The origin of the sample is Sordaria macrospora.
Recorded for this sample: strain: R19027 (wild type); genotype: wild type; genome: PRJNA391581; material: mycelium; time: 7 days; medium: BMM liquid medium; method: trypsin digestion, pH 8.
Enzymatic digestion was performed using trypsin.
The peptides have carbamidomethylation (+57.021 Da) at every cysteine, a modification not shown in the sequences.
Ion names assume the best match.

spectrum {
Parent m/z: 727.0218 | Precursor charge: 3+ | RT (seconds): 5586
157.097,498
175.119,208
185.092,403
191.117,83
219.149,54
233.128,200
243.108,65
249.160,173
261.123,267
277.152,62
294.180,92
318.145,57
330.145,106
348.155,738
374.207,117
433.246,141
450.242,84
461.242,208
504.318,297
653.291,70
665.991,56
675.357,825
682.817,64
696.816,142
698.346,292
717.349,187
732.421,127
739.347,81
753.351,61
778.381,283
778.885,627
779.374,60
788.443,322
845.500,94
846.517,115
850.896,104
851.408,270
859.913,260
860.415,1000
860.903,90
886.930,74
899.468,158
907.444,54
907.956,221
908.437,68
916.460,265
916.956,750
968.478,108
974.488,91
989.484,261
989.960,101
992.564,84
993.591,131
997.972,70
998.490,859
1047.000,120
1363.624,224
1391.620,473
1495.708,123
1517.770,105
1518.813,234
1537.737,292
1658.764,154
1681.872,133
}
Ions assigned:
- 175.12: y1 +R
- 450.24: y4 +GFA
- 675.36: y6 +PQ
- 788.44: y7 +L
- 778.38: y14 2+
- 859.91: y15 2+ +Y
- 916.46: y16 2+ +I
- 185.09: b2 +SP
- 348.16: b3 +Y
- 461.24: b4 +I
- 1391.62: b12
- 1537.74: y14-H2O
- 851.41: y15-NH3 2+
- 907.44: y16-H2O 2+
- 989.48: y17-NH3 2+
- 330.15: b3-H2O
- 157.10: a2
- 433.25: a4
- 1363.62: a12
- 233.13: int PY-CO
- 249.16: int YI-CO
- 261.12: int PY
- 277.15: int YI
- 374.21: int PYI
Candidate: SPYIYPLYGLGELPQGFAR + a calcium ion in place of two protons (+37.947 Da) (site open), toss-up